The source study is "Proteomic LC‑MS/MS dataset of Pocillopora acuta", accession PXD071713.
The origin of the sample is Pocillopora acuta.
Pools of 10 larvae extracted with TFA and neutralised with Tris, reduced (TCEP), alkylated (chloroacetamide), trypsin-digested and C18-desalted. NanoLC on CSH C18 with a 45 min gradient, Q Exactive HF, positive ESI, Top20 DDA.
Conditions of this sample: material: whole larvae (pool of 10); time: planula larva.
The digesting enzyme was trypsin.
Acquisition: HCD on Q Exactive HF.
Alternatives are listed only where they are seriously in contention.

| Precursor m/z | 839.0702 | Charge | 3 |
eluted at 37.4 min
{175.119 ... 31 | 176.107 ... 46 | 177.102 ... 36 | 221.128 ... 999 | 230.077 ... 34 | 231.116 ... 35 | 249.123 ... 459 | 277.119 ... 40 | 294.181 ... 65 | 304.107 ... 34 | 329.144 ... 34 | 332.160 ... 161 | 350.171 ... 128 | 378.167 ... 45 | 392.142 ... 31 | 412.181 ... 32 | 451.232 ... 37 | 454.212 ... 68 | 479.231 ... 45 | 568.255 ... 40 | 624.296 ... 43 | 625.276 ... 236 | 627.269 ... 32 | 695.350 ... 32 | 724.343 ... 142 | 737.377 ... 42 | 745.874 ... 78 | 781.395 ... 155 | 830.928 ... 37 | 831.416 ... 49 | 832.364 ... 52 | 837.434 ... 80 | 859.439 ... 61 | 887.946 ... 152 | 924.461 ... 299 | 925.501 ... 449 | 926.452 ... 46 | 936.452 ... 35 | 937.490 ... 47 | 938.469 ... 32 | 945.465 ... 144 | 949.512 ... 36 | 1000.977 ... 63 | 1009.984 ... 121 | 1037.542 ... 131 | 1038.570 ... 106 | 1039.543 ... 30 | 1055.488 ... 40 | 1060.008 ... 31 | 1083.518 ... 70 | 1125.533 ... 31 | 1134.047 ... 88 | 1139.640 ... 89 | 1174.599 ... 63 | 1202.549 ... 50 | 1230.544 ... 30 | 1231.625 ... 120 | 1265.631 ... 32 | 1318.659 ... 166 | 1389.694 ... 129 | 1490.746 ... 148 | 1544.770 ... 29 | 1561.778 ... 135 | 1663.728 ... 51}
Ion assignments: y_2+ +FK at 294.18 | y_3+ +C[Carbamidomethyl] at 454.21 | y_4+ +N at 568.26 | y_5+ +G at 625.28 | y_6+ +V at 724.34 | y_7+ +L at 837.43 | y_8+ +S at 924.46 | y_9+ +I at 1037.54 | y_10+ +H at 1174.60 | y_11+ +G at 1231.63 | y_12+ +S at 1318.66 | y_13+ +A at 1389.69 | y_13++ at 695.35 | y_14+ +T at 1490.75 | y_14++ at 745.87 | y_15+ +A at 1561.78 | y_15++ at 781.40 | y_16++ +V at 830.93 | y_17++ +G at 859.44 | y_18++ +G at 887.95 | y_19++ +D at 945.47 | y_20++ +E at 1009.98 | y_21++ +F at 1083.52 | y_22++ +T at 1134.05 | b_2+ +TF at 249.12 | b_3+ +T at 350.17 | y_19-H2O++ at 936.45 | y_20-H2O++ at 1000.98 | y_22-NH3++ at 1125.53 | b_2-H2O+ at 231.12 | b_3-H2O+ at 332.16 | b_4-H2O+ at 479.23 | a_2+ at 221.13 | int. DGG at 230.08 | int. FE at 277.12 | int. DGGV at 329.14 | int. TFE at 378.17 | int. FED at 392.14
Leading candidate: TFTFEDGGVATASGHISLVGNC[Carbamidomethyl]FK [99%]
Modified residues: carbamidomethylation on C22 | Formula: C111H167N29O36S | Monoisotopic mass: 2514.1849 Da | Explained intensity: 76%